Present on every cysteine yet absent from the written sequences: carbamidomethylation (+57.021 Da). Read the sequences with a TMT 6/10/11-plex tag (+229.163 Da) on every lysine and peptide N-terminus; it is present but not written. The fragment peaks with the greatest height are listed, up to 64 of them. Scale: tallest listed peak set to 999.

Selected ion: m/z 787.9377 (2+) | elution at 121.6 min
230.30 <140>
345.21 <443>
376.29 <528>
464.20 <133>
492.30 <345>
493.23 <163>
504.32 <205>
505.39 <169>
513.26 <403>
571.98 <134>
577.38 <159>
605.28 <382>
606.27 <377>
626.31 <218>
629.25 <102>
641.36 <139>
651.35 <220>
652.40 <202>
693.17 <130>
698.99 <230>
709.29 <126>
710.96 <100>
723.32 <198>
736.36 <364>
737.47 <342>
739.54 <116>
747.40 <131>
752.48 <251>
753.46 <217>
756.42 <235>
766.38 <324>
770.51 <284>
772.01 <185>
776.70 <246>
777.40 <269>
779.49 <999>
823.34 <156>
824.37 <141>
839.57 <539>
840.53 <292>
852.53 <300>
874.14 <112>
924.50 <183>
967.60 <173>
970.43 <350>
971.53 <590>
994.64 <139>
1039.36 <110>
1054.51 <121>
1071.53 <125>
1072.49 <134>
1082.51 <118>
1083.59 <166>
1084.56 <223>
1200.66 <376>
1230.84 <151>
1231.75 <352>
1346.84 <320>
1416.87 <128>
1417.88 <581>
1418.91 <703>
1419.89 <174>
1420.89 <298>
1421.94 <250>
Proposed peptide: DFLMSTFQK [confident, 99%]
Modifications: only the fixed ones
Molecular formula: C67[13C]8H117N13[15N]2O19S
Calculated mass: 1573.8580 Da
Explained intensity: 29%
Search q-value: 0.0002
Protein's organism: Paratrimastix pyriformis
Residues the ladder does not order: none
Labelled peaks:
  376.29 y1
  504.32 y2
  651.35 y3
  752.48 y4
  839.57 y5
  970.43 y6
  1083.59 y7
  345.21 b1
  492.30 b2
  605.28 b3
  736.36 b4
  823.34 b5
  924.50 b6
  1071.53 b7
  464.20 a2
  577.38 a3
  840.53 y5 isotope

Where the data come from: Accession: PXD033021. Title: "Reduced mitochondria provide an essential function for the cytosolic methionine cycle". The biological source of the sample is Paratrimastix pyriformis. Sample conditions: material: cells; tmt channels: differential centrifugation subcellular fractions (LOPIT). Proteolysis: trypsin. Fragment spectra were generated by CID and measured on Orbitrap Fusion. Fragment m/z values are accurate only to about 0.5.